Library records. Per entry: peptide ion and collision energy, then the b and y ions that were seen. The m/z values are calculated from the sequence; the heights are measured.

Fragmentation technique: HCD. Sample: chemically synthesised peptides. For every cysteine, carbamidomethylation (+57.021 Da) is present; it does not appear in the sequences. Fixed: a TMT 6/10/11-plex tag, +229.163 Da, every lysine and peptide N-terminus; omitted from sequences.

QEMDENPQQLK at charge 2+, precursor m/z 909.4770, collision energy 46
BEGIN PEAKS
(733.339 1.000) (b4+)
(358.229 0.830) (b1+)
(487.271 0.780) (b2+)
(376.276 0.520) (y1+)
(862.381 0.330) (b5+)
(489.360 0.290) (y2+)
(976.424 0.290) (b6+)
(618.312 0.240) (b3+)
(842.530 0.120) (y5+)
(617.418 0.100) (y3+)
(745.477 0.030) (y4+)
(1201.536 0.020) (b8+)
END PEAKS

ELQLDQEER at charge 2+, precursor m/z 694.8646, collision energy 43
BEGIN PEAKS
(175.119 1.000) (y1+)
(359.213 0.800) (b1+)
(304.162 0.750) (y2+)
(561.263 0.480) (y4+)
(600.355 0.450) (b3+)
(472.297 0.370) (b2+)
(828.466 0.260) (b5+)
(713.440 0.080) (b4+)
(1030.516 0.080) (y8+)
(433.204 0.050) (y3+)
(789.374 0.050) (y6+)
(676.290 0.040) (y5+)
(917.432 0.040) (y7+)
(956.525 0.040) (b6+)
(1085.568 0.020) (b7+)
(1214.610 0.020) (b8+)
END PEAKS

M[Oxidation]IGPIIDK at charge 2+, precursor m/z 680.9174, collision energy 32
BEGIN PEAKS
(376.276 1.000) (y1+)
(871.545 0.670) (y6+)
(377.206 0.400) (b1+)
(984.629 0.400) (y7+)
(814.524 0.380) (y5+)
(491.303 0.250) (y2+)
(985.559 0.250) (b7+)
(490.290 0.230) (b2+)
(604.387 0.220) (y3+)
(547.311 0.160) (b3+)
(870.532 0.100) (b6+)
(757.448 0.070) (b5+)
(717.471 0.030) (y4+)
(407.765 0.020) (y5++)
(436.276 0.010) (y6++)
END PEAKS

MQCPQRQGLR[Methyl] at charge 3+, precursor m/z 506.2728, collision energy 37
BEGIN PEAKS
(189.135 1.000) (y1+)
(489.269 0.760) (b2+)
(649.300 0.630) (b3+)
(608.300 0.440) (b8++)
(361.211 0.370) (b1+)
(487.299 0.340) (y4+)
(664.842 0.300) (b9++)
(359.240 0.190) (y3+)
(578.804 0.190) (y9++)
(515.760 0.180) (b6++)
(434.759 0.140) (y7++)
(579.789 0.090) (b7++)
(514.775 0.080) (y8++)
(874.411 0.080) (b5+)
(302.219 0.040) (y2+)
(322.204 0.040) (y5++)
END PEAKS

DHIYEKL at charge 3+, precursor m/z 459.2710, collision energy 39
BEGIN PEAKS
(482.256 1.000) (b2+)
(345.197 0.570) (b1+)
(489.360 0.240) (y2+)
(241.632 0.230) (b2++)
(781.466 0.150) (y4+)
(618.402 0.140) (y3+)
(595.340 0.090) (b3+)
(298.174 0.060) (b3++)
(132.102 0.040) (y1+)
(379.705 0.020) (b4++)
END PEAKS

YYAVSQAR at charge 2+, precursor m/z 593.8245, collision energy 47
BEGIN PEAKS
(175.119 1.000) (y1+)
(627.334 0.670) (b3+)
(393.234 0.610) (b1+)
(556.297 0.560) (b2+)
(726.402 0.190) (b4+)
(246.156 0.170) (y2+)
(794.416 0.120) (y7+)
(461.247 0.110) (y4+)
(631.352 0.090) (y6+)
(374.215 0.070) (y3+)
(813.434 0.070) (b5+)
(560.315 0.060) (y5+)
(941.493 0.010) (b6+)
END PEAKS

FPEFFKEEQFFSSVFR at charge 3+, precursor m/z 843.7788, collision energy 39
BEGIN PEAKS
(377.239 1.000) (b1+)
(1077.049 0.610) (y15++)
(175.119 0.432) (y1+)
(820.940 0.232) (b9++)
(603.334 0.179) (b3+)
(756.911 0.158) (b8++)
(627.868 0.137) (b6++)
(964.001 0.137) (y13++)
(692.389 0.126) (b7++)
(890.467 0.116) (y12++)
(894.474 0.116) (b10++)
(1017.515 0.116) (y8+)
(889.457 0.105) (y7+)
(1146.558 0.105) (y9+)
(595.320 0.095) (y5+)
(742.388 0.095) (y6+)
(750.402 0.095) (b4+)
(322.187 0.084) (y2+)
(1275.600 0.084) (y10+)
(816.933 0.063) (y11++)
(968.008 0.063) (b11++)
(1178.109 0.063) (b15++)
(508.288 0.053) (y4+)
(1055.040 0.053) (b13++)
(421.256 0.042) (y3+)
(897.471 0.042) (b5+)
(1011.524 0.042) (b12++)
(1028.522 0.042) (y14++)
(474.291 0.021) (b2+)
(1104.574 0.011) (b14++)
END PEAKS

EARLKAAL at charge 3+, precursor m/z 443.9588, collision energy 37
BEGIN PEAKS
(486.332 1.000) (y7++)
(359.213 0.692) (b1+)
(293.679 0.539) (b3++)
(132.102 0.461) (y1+)
(203.139 0.308) (y2+)
(430.250 0.154) (b2+)
(631.434 0.154) (y4+)
(699.435 0.077) (b4+)
(744.518 0.077) (y5+)
END PEAKS